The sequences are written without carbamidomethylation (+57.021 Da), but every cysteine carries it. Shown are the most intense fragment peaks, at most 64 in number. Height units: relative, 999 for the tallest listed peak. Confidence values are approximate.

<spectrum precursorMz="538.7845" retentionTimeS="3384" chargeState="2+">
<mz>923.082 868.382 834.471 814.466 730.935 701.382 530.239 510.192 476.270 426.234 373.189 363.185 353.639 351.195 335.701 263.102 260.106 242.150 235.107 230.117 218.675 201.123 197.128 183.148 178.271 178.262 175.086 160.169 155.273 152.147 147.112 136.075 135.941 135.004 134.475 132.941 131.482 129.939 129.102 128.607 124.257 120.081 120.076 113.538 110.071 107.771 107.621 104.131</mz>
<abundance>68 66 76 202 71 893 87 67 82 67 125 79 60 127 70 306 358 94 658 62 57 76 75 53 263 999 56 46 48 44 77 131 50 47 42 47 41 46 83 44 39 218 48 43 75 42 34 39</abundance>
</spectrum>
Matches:
- DFLPQLSEK	confident, 99%
Modified residues: none
Elemental formula: C49H77N11O16
Theoretical neutral mass: 1075.5550 Da
Precursor mass error: -0.5 ppm
Matched intensity: 46%
Backbone bonds with an ion: 5 of 8
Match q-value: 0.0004
From protein: TBC1 domain family member 9B (TBC1D9B, A0A2I3MVQ2)
Residues: 649-657
Observed mass: 1075.554 Da
Residues the ladder does not order: D1-F2, P4-Q5, S7-E8
Fragment matches:
- y1+, 147.112
- y3+, 363.185
- y4+, 476.270
- y6+, 701.382
- y6++, 351.195
- y7+, 814.466
- b2+, 263.102
- y1-H2O+, 129.102
- a2+, 235.107
- int(LS), 201.123
- int(QL), 242.150
- int(PQLS), 426.234
- immonium F, 120.081

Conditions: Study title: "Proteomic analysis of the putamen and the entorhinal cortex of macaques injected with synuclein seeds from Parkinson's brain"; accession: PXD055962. Sample conditions: organism: Papio (baboon). The peptides come from proteins digested with trypsin. Precursors were fragmented using HCD; instrument: Orbitrap Fusion Lumos.